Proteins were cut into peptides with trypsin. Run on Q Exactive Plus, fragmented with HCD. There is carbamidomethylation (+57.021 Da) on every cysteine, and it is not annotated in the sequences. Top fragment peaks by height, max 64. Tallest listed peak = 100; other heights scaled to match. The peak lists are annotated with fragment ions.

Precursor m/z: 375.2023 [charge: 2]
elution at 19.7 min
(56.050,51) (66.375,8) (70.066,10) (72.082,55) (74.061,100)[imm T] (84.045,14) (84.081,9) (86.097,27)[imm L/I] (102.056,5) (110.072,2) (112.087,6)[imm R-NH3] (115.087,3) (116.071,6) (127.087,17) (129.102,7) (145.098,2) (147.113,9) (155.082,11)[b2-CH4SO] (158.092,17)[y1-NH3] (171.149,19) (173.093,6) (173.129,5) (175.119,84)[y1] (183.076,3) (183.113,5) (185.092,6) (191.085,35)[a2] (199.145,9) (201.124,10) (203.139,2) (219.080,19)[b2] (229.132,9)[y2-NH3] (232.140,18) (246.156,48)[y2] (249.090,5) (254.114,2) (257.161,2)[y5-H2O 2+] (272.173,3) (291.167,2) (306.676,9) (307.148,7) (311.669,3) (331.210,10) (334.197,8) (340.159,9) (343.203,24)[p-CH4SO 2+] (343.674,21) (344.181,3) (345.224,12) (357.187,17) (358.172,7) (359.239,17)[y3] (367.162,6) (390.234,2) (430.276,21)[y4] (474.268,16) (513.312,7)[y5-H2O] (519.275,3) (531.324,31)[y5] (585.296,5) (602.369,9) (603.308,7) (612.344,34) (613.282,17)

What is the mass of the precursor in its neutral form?
748.390 Da. Working: subtract the proton mass 1.00728 from the m/z, then multiply by 2.

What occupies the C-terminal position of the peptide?
R (arginine).

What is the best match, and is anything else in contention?
AM[+15.9949]TALAR (prob. 99%)

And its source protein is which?
Pre-mRNA-splicing factor ISY1 homolog (ISY1, Q9ULR0), residues 8 to 14.

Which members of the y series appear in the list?
y1, y2, y3, y4 and y5.

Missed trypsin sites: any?
Zero.